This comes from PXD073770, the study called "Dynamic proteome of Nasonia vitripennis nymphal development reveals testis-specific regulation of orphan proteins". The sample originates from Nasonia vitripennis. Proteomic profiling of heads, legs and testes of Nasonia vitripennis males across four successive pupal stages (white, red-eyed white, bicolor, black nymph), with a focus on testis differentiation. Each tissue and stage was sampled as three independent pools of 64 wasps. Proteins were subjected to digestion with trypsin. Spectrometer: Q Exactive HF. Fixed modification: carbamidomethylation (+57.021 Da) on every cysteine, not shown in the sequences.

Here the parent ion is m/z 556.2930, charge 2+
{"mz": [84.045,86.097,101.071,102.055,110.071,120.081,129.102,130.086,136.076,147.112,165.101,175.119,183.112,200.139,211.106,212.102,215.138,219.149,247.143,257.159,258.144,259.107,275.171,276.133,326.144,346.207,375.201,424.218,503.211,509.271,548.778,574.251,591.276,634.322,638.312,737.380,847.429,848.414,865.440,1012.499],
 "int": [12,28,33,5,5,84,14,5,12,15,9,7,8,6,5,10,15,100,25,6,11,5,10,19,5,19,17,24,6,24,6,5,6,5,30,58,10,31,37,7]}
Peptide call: VFQVEYAQK [99%]
Mods: none
Chemical formula: C52H78N12O15
Calculated monoisotopic mass: 1110.5710 Da
Cleavages seen: 8 of 8
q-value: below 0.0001
What each peak is: immonium E-H2O 84.045, immonium Q 101.071, immonium E 102.055, immonium F 120.081, y1-H2O 129.102, y1-NH3 130.086, immonium Y 136.076, y1 147.112, a2 219.149, b2 247.143, y2-H2O 257.159, y2-NH3 258.144, y2 275.171, internal FQ 276.133, y3 346.207, b3 375.201, y7-H2O^2 424.218, y4 509.271, y5 638.312, y6 737.380, y7-H2O 847.429, y7-NH3 848.414, y7 865.440, y8 1012.499